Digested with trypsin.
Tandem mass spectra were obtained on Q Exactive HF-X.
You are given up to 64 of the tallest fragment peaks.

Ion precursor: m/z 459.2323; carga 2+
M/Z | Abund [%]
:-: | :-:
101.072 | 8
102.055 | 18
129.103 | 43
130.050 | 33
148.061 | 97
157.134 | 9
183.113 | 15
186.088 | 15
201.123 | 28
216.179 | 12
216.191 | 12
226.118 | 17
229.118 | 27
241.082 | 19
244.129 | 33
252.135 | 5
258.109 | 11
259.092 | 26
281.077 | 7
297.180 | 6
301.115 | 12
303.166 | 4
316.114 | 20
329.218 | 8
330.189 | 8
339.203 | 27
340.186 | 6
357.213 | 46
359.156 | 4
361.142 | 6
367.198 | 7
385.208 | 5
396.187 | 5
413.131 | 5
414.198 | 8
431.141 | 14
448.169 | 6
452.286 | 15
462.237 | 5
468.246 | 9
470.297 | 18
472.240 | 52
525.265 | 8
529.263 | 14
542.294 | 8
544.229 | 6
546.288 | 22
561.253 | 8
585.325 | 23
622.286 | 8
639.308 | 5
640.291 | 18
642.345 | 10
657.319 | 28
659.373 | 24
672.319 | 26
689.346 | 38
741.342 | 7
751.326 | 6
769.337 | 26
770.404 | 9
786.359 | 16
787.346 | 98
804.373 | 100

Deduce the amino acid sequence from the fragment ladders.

The precursor ion (m/z 459.2323, charge 2+) has a neutral mass of 916.450 Da.

In the y series, reading runs from the C-terminus and begins at water plus a proton (19.018):
y1 148.061: +129.043 = E
y 448.169: +300.108 = a gap consistent with H + Y, or N + W
y 561.253: +113.084 = L/I
y 689.346: +128.093 = K
y 804.373: +115.027 = D
How far from the last y ion to MH+? 113.08 = L/I

Reading the b ions from the N-terminus, with a proton (1.007) as the start:
b2 229.118: +228.111 = a gap consistent with D + L/I, or E + V, or M + P
b3 357.213: +128.095 = K
b4 470.297: +113.084 = L/I
b5 585.325: +115.028 = D
b6 642.345: +57.020 = G
b7 770.404: +128.059 = Q
Interval from the last b ion to the full peptide (MH+ less H2O): 129.04 = E

The match is the peptide IDKLDGQE. Its calculated mass is 916.450 Da. The masses do not tell L from I, so that choice is not read from the ladders.

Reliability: 0.99
Ions assigned:
148.061,y(1)
448.169,y(4)
561.253,y(5)
689.346,y(6)
804.373,y(7)
229.118,b(2)
357.213,b(3)
470.297,b(4)
585.325,b(5)
642.345,b(6)
770.404,b(7)
130.050,y(1)-H2O
258.109,y(2)-H2O
259.092,y(2)-NH3
316.114,y(3)-NH3
431.141,y(4)-NH3
544.229,y(5)-NH3
672.319,y(6)-NH3
786.359,y(7)-H2O
787.346,y(7)-NH3
339.203,b(3)-H2O
340.186,b(3)-NH3
452.286,b(4)-H2O
201.123,a(2)
329.218,a(3)
186.088,GQ internal
244.129,DK internal
301.115,DGQ internal
414.198,LDGQ internal
472.240,DKLD internal
101.072,imm. Q
102.055,imm. E